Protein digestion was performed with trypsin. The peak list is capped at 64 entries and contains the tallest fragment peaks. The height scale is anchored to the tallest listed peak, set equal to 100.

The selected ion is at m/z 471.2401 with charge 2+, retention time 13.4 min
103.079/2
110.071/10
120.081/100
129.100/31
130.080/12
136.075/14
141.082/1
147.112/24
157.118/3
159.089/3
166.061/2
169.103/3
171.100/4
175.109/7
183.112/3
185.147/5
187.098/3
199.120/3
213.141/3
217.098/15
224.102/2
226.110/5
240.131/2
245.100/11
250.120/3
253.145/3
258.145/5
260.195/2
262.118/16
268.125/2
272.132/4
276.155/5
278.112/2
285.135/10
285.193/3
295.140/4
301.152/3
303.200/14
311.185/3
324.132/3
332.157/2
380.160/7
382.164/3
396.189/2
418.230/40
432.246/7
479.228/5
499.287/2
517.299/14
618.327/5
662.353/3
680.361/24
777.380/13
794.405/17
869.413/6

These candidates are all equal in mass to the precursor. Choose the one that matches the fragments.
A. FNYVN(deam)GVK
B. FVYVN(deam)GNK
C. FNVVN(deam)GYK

Answer: A

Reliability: 0.99
Labelled peaks:
  120.081 Imm-F
  136.075 Imm-Y
  147.112 y1
  250.120 internal-NY-28
  262.118 b2
  278.112 internal-NY
  285.193 y3-18
  303.200 y3
  418.230 y4
  517.299 y5
  680.361 y6
  777.380 y7-17
  794.405 y7